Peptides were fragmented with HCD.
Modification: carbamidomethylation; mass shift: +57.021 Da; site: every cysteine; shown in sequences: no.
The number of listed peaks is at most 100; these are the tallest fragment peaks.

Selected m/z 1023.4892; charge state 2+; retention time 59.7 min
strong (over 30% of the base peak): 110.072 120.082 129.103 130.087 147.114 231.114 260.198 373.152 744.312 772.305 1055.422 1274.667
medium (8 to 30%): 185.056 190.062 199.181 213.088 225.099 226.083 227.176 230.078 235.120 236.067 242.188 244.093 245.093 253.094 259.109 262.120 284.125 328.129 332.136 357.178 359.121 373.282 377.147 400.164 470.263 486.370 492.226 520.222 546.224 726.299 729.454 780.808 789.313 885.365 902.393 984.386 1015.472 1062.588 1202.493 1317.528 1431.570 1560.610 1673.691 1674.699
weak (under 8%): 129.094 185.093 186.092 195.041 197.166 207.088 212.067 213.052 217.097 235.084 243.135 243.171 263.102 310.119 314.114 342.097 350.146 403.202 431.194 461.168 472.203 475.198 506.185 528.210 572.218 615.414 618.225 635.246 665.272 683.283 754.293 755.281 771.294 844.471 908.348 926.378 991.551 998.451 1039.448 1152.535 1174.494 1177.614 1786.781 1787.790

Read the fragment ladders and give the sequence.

A neutral mass of 2044.964 Da follows from the precursor at m/z 1023.4892 with charge 2+.

y ladder from the C-terminus, baseline water + proton = 19.018:
y1 147.114: +128.096 = K
y2 260.198: +113.084 = L/I
y3 373.282: +113.084 = L/I
y4 486.370: +113.088 = L/I
y5 615.414: +129.044 = E
y6 729.454: +114.040 = N
y8 991.551: +262.097 = a gap consistent with D + F, or M + M
y9 1062.588: +71.037 = A
y10 1177.614: +115.026 = D
y11 1274.667: +97.053 = P
Going from the last y ion to the whole peptide (MH+): 771.30 = a gap, left open

b ions in order from the N-terminus, measured from a proton (1.007):
b2 259.109: +258.102 = maybe E + E
b3 373.152: +114.043 = N
b4 520.222: +147.070 = F
b5 635.246: +115.024 = D
b6 772.305: +137.059 = H
b8 984.386: +212.081 = a gap consistent with D + P
b9 1055.422: +71.036 = A
b10 1202.493: +147.071 = F
b11 1317.528: +115.035 = D
b12 1431.570: +114.042 = N
b13 1560.610: +129.040 = E
b14 1673.691: +113.081 = L/I
b15 1786.781: +113.090 = L/I
Mass difference, last b ion to MH+ minus H2O: 241.18 = a gap consistent with K + L/I

These steps get as far as <gap 258.102>NFDHPDAFDNELLLK, leaving the gaps open. Mass does not tell L from I, so L stands for either.

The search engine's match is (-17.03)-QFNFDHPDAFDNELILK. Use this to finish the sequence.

258.102 = (-17.03)-QF (calculated 258.100)
Calculated mass 2044.953 Da; observed 2044.964 Da.

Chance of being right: 99%
Fragment matches: immonium H at 110.072 | immonium F at 120.082 | y(1)-H2O at 129.103 | y(1)-NH3 at 130.087 | y(1) at 147.114 | PD-CO internal at 185.093 | LI-CO internal at 199.181 | PD internal at 213.088 | DH-CO internal at 225.099 | NE-H2O internal at 226.083 | LI internal at 227.176 | DN internal at 230.078 | a(2) at 231.114 | HP internal at 235.120 | y(2)-H2O at 242.188 | EL internal at 243.135 | y(2)-NH3 at 243.171 | NE internal at 244.093 | DH internal at 253.094 | b(2) at 259.109 | y(2) at 260.198 | FN internal at 262.120 | FD internal at 263.102 | PDA internal at 284.125 | DHP internal at 350.146 | NEL internal at 357.178 | DNE internal at 359.121 | b(3) at 373.152 | y(3) at 373.282 | NFD internal at 377.147 | FDH internal at 400.164 | PDAF internal at 431.194 | NELI internal at 470.263 | DNEL internal at 472.203 | y(4) at 486.370 | a(4) at 492.226 | b(4) at 520.222 | PDAFD internal at 546.224 | y(5) at 615.414 | b(5)-NH3 at 618.225 | b(5) at 635.246 | y(6) at 729.454 | a(6) at 744.312 | b(6)-H2O at 754.293 | b(6)-NH3 at 755.281 | b(6) at 772.305 | b(13) 2+ at 780.808 | b(8) at 984.386 | y(8) at 991.551 | b(9) at 1055.422 | y(9) at 1062.588 | a(10) at 1174.494 | y(10) at 1177.614 | b(10) at 1202.493 | y(11) at 1274.667 | b(11) at 1317.528 | b(12) at 1431.570 | b(13) at 1560.610 | b(14) at 1673.691 | b(14) M+1 at 1674.699 | b(15) at 1786.781 | b(15) M+1 at 1787.790